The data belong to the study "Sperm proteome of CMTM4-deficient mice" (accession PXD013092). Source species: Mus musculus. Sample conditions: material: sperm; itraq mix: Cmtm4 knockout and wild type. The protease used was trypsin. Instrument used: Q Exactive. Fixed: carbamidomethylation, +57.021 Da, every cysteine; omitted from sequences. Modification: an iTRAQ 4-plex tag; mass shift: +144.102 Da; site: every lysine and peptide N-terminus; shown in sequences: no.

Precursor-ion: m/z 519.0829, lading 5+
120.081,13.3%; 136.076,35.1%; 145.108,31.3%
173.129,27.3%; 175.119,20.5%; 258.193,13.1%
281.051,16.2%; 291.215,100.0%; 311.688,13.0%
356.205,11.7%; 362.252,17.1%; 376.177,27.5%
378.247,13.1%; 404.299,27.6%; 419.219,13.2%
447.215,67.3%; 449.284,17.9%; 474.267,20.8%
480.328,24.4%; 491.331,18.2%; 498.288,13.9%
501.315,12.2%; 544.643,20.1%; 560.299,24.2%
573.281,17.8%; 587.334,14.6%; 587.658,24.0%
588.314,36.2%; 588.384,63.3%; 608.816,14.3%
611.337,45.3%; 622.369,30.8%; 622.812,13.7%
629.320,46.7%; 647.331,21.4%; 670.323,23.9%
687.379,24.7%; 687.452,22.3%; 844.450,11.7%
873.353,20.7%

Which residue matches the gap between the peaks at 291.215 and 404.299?
That is a gap of 113.084, so it matches leucine or isoleucine (L/I) (residue mass 113.084).

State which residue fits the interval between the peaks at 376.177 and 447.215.
The distance between the peaks is 71.038, which fits the residue mass of alanine (A), 71.037.

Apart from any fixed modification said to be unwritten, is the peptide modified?
The answer is no.

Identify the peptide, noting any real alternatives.
ACALSIAESCRPGDKVPSIK (confidence 99%)

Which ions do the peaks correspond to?
cleaved tag = 145.11, y1 = 291.22, b2 = 376.18, y2 = 404.30, a3 = 419.22, b3 = 447.22, y6^2 = 480.33, y3 = 491.33, y12^3 = 544.64, b4 = 560.30, y13^3 = 587.66, y4 = 588.38, y14^3 = 611.34, b5-H2O = 629.32, b5 = 647.33, y5 = 687.45

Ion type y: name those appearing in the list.
y1, y2, y3, y4, y5, y6, y12, y13 and y14.

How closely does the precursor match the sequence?
Theory gives m/z 519.0860; the error is then -6.0 ppm.

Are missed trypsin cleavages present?
1, after K15.